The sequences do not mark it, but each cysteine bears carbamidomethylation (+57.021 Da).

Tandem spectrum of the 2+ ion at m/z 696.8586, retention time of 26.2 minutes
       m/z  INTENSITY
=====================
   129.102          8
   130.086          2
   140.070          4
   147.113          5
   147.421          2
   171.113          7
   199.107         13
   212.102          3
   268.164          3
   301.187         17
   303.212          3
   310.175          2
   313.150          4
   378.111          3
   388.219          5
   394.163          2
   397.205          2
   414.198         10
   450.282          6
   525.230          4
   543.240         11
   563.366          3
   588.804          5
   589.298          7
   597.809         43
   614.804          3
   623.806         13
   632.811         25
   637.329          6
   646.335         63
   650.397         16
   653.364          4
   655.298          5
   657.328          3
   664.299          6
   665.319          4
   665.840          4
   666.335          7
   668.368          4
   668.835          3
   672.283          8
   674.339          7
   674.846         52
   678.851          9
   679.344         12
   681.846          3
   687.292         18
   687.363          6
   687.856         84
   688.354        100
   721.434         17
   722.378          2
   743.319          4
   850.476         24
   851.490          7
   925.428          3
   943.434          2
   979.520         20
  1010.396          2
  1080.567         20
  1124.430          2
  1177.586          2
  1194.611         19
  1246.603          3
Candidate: TPNTEEASLFRK - secure
Modified residues: none | Elemental formula: C60H97N17O21 | Precursor mass error: -1.3 ppm | Measured neutral mass: 1391.703 Da | Order not shown by the fragments: none
Identified fragments:
mz,ion
147.113,y_1+
303.212,y_2+
450.282,y_3+
563.366,y_4+
650.397,y_5+
721.434,y_6+
850.476,y_7+
979.520,y_8+
1080.567,y_9+
1194.611,y_10+
597.809,y_10++
646.335,y_11++
199.107,b_2+
313.150,b_3+
414.198,b_4+
543.240,b_5+
672.283,b_6+
743.319,b_7+
943.434,b_9+
1246.603,b_11+
623.806,b_11++
129.102,y_1-H2O+
130.086,y_1-NH3+
1177.586,y_10-NH3+
588.804,y_10-H2O++
589.298,y_10-NH3++
637.329,y_11-H2O++
525.230,b_5-H2O+
925.428,b_9-H2O+
614.804,b_11-H2O++
171.113,a_2+
687.856,parent-H2O++
212.102,int PN
688.354,parent-H2O++ iso1

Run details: The sample: run type: standard. MS2 fragmentation method: HCD. Sample: chemically synthesised peptides.